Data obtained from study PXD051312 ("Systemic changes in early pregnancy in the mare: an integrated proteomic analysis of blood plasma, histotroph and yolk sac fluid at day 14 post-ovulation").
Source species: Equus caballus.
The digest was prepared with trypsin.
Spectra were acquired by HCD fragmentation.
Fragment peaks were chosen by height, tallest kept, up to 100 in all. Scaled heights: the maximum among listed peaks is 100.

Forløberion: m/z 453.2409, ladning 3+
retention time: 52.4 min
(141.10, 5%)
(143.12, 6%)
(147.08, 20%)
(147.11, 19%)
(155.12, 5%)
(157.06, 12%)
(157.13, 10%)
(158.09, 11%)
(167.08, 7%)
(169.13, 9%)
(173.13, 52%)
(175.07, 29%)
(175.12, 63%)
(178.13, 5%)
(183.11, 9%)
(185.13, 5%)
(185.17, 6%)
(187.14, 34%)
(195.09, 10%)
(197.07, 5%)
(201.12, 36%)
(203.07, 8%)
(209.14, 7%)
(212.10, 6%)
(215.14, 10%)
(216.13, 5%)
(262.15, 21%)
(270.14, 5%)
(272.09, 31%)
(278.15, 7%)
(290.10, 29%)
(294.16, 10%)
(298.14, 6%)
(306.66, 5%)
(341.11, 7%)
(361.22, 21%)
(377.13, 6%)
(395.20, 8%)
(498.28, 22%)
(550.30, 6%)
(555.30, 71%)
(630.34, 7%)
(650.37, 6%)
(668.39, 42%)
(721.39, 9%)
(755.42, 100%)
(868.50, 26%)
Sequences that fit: {"ISSSDLSLGHVSR": 0.99}
Elemental formula: C56H96N18O21 | Precursor error: +0.8 ppm | Share of listed intensity explained: 78% | Protein match: Sedoheptulokinase (SHPK, F6YCD0) | Location: 388-400 | Neutral mass: 1356.701 Da
Peaks accounted for: int SS-CO (147.08), int SS-H2O (157.06), y1-NH3 (158.09), a2 (173.13), int SS (175.07), y1 (175.12), b2-H2O (183.11), int GH (195.09), b2 (201.12), int SD (203.07), y2 (262.15), b3-H2O (270.14), int SSD-H2O (272.09), y5 2+ (278.15), int SSD (290.10), int GHV (294.16), y3 (361.22), int SSSD (377.13), int SLGH (395.20), y4 (498.28), y5 (555.30), y6-H2O (650.37), y6 (668.39), y7 (755.42), y8 (868.50)